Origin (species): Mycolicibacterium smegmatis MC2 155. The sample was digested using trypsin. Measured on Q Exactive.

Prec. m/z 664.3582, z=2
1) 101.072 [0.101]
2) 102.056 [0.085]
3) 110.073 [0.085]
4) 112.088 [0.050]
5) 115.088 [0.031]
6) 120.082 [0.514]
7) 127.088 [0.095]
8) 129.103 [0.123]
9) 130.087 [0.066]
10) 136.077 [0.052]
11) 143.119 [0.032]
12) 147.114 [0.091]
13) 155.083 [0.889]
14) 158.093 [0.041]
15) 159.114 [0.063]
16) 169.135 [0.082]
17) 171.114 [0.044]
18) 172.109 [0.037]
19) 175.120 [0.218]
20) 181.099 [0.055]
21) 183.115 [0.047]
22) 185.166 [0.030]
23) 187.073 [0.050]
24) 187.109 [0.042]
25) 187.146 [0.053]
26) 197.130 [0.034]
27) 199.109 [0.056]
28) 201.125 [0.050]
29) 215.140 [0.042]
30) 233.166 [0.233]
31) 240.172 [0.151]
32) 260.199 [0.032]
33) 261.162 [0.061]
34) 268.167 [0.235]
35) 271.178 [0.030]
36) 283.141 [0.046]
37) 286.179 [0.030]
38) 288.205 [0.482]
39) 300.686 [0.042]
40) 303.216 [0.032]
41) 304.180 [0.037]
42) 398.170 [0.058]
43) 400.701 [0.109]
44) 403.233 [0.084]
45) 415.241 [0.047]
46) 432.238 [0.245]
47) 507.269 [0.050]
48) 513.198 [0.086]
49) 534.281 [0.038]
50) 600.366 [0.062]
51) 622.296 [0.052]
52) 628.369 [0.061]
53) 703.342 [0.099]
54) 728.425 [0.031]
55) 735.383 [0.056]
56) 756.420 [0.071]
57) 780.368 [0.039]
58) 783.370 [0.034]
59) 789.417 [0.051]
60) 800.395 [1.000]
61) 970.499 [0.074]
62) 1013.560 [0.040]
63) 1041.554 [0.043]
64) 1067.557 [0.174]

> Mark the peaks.
175.120: y1
288.205: y2
403.233: y3
703.342: y6
800.395: y7
400.701: y7++
970.499: y9
1067.557: y10
534.281: y10++
261.162: b2
415.241: b4
158.093: y1-NH3
271.178: y2-NH3
783.370: y7-NH3
233.166: a2
127.088: int PG-CO
143.119: int GI-CO
155.083: int PG
171.114: int GI
268.167: int LPG
283.141: int PGQ
398.170: int PGQD
513.198: int PGQDD
101.072: imm(Q)
112.088: imm(R-NH3)
120.082: imm(F)

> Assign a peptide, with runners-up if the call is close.
FLPGIPGQDDLR [high]

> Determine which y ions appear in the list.
y1, y2, y3, y6, y7, y9 and y10.